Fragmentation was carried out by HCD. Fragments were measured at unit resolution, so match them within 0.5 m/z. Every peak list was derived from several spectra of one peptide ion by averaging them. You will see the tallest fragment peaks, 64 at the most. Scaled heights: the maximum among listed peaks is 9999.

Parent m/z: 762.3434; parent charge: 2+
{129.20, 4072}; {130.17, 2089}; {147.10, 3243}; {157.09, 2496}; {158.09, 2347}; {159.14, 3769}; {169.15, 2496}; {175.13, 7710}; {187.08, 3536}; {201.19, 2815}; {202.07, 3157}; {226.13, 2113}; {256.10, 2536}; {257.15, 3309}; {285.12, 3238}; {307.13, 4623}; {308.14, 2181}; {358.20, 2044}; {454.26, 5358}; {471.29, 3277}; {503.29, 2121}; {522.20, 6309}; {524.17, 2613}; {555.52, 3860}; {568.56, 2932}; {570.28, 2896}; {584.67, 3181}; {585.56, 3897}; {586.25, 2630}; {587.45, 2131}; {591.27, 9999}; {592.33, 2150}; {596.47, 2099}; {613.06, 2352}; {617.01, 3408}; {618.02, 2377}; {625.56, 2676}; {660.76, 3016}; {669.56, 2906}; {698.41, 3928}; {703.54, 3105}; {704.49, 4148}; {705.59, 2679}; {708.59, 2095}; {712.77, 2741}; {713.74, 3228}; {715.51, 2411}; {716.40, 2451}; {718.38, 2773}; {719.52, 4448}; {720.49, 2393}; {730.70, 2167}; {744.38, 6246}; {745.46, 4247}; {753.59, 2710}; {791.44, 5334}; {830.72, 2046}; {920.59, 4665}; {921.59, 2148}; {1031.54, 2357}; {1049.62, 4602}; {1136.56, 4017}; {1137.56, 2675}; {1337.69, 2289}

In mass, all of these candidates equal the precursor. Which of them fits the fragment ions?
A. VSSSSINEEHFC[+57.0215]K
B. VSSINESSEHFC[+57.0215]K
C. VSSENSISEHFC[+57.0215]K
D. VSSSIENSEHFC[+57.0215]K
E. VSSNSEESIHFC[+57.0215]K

Final answer: E, VSSNSEESIHFC[+57.0215]K. Matched ions (b and y): 10 for A, 11 for B, 11 for C, 11 for D and 15 for E.

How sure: 99%
Fragment assignments: 591.27 [y_4]; 454.26 [y_3]; 791.44 [y_6]; 920.59 [y_7]; 307.13 [y_2]; 1049.62 [y_8]; 704.49 [y_5]; 129.20 [y_1-H2O]; 1136.56 [y_9]; 159.14 [a_2]; 187.08 [b_2]; 147.10 [y_1]; 669.56 [y_11(2+)]; 712.77 [y_12(2+)]; 753.59 [p-H2O(2+)]; 1137.56 [y_9+i]; 586.25 [b_6-H2O]; 256.10 [b_3-H2O]; 169.15 [b_2-H2O]; 716.40 [b_7-NH3]; 1031.54 [y_8-H2O]; 1337.69 [y_11]; 592.33 [y_4+i]; 921.59 [y_7+i]